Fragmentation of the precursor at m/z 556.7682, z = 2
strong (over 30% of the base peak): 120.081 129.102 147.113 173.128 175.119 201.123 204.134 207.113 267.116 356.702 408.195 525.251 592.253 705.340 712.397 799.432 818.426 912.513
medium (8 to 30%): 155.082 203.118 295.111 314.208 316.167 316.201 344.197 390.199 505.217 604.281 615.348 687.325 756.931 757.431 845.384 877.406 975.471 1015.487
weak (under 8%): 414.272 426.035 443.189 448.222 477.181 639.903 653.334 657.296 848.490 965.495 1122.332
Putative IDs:
* M(ox)FILSDGEGK (0.99)
Intensity explained: 41%; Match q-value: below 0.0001; From protein: Replication protein A 14 kDa subunit (RPA3, P35244); Position in protein: 40-49; Neutral mass: 1111.522 Da; Residues the ladder does not order: S5-D6, G7-E8
Ions assigned:
120.081: imm(F)
129.102: y1-H2O
147.113: y1
204.134: y2
267.116: a2
295.111: b2
314.208: internal ILS
344.197: b3-CH4SO
390.199: y4
408.195: b3
592.253: y6
687.325: y7-H2O
705.340: y7
818.426: y8
965.495: y9

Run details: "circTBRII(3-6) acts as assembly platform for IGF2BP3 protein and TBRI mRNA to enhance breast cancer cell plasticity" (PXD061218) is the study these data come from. The origin of the sample is Homo sapiens. Recorded for this sample: strain: MDA-MB-231; material: cell lysate; extract: RNA pull-down with biotinylated antisense probe, on-bead tryptic digest. Digest: trypsin. Instrument: Orbitrap Exploris 480, HCD.